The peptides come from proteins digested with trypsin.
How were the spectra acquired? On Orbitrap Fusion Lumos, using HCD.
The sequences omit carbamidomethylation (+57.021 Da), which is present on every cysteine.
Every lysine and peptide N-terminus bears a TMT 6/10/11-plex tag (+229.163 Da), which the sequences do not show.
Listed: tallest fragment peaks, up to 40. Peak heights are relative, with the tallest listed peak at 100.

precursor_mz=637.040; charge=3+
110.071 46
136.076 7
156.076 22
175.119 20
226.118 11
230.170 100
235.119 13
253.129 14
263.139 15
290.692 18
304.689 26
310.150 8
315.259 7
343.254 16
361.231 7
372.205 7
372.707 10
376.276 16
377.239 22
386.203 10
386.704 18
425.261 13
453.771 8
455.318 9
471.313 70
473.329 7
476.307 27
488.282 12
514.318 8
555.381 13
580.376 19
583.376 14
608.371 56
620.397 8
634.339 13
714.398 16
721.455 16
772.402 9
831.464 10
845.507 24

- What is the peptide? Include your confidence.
  LQHLQGSAPQKPF
Match probability: 0.99

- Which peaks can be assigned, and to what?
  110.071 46 immonium H
136.076 7 ?
156.076 22 ?
175.119 20 ?
226.118 11 internal PQ
230.170 100 whole tag
235.119 13 ?
253.129 14 ?
263.139 15 y2
290.692 18 ?
304.689 26 b3(2+)
310.150 8 ?
315.259 7 a1
343.254 16 b1
361.231 7 b4(2+)
372.205 7 ?
372.707 10 ?
376.276 16 ?
377.239 22 ?
386.203 10 internal LQGS
386.704 18 ?
425.261 13 b5(2+)
453.771 8 b6(2+)
455.318 9 internal KP
471.313 70 b2
473.329 7 ?
476.307 27 ?
488.282 12 b7-H2O(2+)
514.318 8 ?
555.381 13 ?
580.376 19 a3
583.376 14 internal PQK
608.371 56 b3
620.397 8 y3
634.339 13 ?
714.398 16 ?
721.455 16 b4
772.402 9 ?
831.464 10 ?
845.507 24 y5

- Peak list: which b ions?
  b1, b2, b3, b4, b5 and b6.